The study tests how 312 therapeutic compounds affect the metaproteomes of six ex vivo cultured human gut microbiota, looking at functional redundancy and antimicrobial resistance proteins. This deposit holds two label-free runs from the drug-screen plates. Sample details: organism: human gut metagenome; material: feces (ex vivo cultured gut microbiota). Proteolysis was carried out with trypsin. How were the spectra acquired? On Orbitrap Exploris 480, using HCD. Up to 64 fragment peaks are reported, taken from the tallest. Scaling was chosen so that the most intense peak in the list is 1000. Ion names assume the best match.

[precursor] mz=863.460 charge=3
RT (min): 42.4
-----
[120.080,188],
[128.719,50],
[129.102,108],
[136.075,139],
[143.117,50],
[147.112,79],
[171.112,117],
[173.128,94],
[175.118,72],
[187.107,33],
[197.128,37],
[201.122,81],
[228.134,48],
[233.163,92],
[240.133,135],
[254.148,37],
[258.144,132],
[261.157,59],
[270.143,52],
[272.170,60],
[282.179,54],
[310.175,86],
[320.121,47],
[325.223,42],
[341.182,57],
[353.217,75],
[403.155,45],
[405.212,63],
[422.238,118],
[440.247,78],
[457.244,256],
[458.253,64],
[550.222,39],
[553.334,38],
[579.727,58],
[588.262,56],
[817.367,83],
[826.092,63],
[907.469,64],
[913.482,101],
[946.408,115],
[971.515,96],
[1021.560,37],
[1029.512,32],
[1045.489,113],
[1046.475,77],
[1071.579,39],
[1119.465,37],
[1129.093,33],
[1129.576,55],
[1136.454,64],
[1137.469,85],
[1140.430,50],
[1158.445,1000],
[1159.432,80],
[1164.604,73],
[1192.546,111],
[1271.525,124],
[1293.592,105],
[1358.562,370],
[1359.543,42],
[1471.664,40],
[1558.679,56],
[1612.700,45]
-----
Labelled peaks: y(1) +R = 175.12; y(7) = 913.48; y(7)++ = 457.24; y(15)++ = 907.47; y(16)++ +K = 971.52; y(18)++ +TV = 1071.58; y(19)++ +D = 1129.09; y(20)++ +A = 1164.60; b(2) +IF = 261.16; b(20)++ = 1129.58; a(2) = 233.16; imm F = 120.08
Candidates, best first:
  IFADTVKSEELLTLDPEEINRR | probable, 90%
Chemical formula: C113H186N30O39 | Cleavages seen: 8 of 21 | Stretches of unproven order: I1-F2, T5-V6, S8-D15, P16-N20